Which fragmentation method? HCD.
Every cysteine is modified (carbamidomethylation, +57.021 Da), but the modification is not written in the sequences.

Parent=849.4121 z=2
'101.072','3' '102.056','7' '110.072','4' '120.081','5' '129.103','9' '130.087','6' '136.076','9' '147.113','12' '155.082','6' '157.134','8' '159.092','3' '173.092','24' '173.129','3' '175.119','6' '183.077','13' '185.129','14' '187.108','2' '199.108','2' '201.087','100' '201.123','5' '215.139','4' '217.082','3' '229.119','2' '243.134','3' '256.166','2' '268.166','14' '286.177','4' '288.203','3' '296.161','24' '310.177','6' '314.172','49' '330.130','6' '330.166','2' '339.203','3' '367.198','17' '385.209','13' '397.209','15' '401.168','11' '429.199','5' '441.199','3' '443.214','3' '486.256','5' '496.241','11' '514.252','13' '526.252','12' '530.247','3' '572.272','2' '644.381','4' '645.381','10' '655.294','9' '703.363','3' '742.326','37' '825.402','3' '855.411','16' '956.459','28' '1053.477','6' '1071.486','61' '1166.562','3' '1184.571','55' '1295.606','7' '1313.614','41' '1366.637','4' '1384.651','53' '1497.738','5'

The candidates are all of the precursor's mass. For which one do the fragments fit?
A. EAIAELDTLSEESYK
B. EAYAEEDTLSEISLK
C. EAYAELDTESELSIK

Option: A; peptide: EAIAELDTLSEESYK.

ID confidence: near certain
Annotation:
ion	m/z
a1	102.06
y1-H2O	129.10
y1-NH3	130.09
imm(Y)	136.08
y1	147.11
internal AI-CO	157.13
a2	173.09
internal LS-CO	173.13
b2-H2O	183.08
internal AI	185.13
b2	201.09
internal LS	201.12
internal TL	215.14
internal DT	217.08
internal LD	229.12
internal EL	243.13
internal AIA	256.17
a3	286.18
b3-H2O	296.16
y2	310.18
b3	314.17
internal LDT	330.17
b4-H2O	367.20
b4	385.21
y3	397.21
internal AELD	429.20
a5	486.26
b5-H2O	496.24
b5	514.25
y4	526.25
y5	655.29
y6	742.33
b8-H2O	825.40
y7	855.41
y8	956.46
y9-H2O	1053.48
y9	1071.49
y10-H2O	1166.56
y10	1184.57
y11-H2O	1295.61
y11	1313.61
y12-H2O	1366.64
y12	1384.65
y13	1497.74